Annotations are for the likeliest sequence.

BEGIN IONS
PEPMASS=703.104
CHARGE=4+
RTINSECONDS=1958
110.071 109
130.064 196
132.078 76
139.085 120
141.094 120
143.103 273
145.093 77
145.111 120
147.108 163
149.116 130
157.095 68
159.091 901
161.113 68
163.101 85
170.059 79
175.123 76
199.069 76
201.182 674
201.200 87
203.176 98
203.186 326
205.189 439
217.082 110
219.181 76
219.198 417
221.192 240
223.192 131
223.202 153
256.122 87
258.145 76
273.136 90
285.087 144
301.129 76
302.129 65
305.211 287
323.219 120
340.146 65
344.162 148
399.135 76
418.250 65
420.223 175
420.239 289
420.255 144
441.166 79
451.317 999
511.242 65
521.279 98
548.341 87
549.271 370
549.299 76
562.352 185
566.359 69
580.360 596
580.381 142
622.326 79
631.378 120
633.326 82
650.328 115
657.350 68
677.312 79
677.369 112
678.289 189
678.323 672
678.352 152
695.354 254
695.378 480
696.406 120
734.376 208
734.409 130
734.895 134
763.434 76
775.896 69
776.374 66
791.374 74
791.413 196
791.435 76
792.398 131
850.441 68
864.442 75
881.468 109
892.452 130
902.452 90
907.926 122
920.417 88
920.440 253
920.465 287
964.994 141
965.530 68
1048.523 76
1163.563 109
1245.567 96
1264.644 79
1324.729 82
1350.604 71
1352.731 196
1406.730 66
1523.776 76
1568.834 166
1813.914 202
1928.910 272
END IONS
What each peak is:
  451.317 y1
  159.091 Imm-W
  678.323 b3
  580.360 y2
  695.378 y3
  549.271 b2
  420.239 b1
  305.211 whole tag
  1928.910 b11
  920.440 b5
  791.413 b4
  1352.731 b6
  562.352 y2-H2O
  1568.834 b8
  678.352 y3-NH3
  892.452 a5
  650.328 a3
  677.369 y3-H2O
  881.468 y4
  521.279 a2
  902.452 b5-H2O
  864.442 y4-NH3
  850.441 b9 2+
Peptide matches: {"[+304.2054]-DEELEK[+304.2054]DTMDNWDEK[+304.2054]": "99%"}
Chemical formula: C99[13C]21H189N28[15N]3O43S | Calculated mass: 2808.3892 Da | Backbone bonds with an ion: 12 of 14 | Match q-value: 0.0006 | Stretches of unproven order: D7-T8, D10-N11

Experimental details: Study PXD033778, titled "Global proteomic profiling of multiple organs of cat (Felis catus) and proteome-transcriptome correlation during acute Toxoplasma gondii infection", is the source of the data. This one is from Felis catus. Digested with trypsin. The mass spectrometer was TripleTOF 5600.